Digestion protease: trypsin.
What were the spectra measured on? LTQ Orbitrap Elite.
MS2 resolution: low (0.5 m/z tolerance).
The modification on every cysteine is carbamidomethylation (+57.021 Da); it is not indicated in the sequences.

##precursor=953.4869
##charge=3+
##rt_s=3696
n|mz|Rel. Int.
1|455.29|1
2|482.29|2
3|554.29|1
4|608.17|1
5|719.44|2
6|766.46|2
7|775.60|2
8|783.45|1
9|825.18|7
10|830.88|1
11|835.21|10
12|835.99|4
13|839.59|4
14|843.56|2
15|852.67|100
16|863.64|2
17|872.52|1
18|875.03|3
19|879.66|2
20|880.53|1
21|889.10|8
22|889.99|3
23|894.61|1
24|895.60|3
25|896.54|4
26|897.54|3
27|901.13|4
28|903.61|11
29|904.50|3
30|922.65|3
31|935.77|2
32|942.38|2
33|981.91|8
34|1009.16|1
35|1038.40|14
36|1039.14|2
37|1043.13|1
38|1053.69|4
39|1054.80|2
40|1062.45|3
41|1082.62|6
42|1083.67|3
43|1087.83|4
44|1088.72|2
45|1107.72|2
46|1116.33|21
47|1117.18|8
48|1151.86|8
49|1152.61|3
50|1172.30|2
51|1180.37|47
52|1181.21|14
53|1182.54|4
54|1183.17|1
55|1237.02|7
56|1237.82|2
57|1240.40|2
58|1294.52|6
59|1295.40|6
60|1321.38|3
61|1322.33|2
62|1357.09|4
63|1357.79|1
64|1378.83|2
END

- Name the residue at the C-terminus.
  Lysine, symbol K.

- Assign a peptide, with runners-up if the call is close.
  GTLDLGAGVLRPHFNEVWCQLNYAK
Assignment confidence: 99%
Competing matches: n/a

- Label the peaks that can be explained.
  839.59	b(16)^2
889.10	b(17)^2
896.54	y(7)
903.61	y(14)^2
1038.40	y(16)^2
1053.69	b(11)
1054.80	b(11) isotope
1082.62	y(8)
1083.67	y(8) isotope
1087.83	y(17)^2
1116.33	y(18)^2
1151.86	y(19)^2
1180.37	y(20)^2
1237.02	y(21)^2
1294.52	y(22)^2
1321.38	b(23)^2

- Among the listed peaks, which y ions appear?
  y7, y8, y14, y16, y17, y18, y19, y20, y21 and y22.

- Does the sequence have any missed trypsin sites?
  No.

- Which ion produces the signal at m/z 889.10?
  The signal at m/z 889.10 is annotated b(17)^2: the first 17 residues (GTLDLGAGVLRPHFNEV), charge 2+.

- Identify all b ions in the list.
  b11, b16, b17 and b23.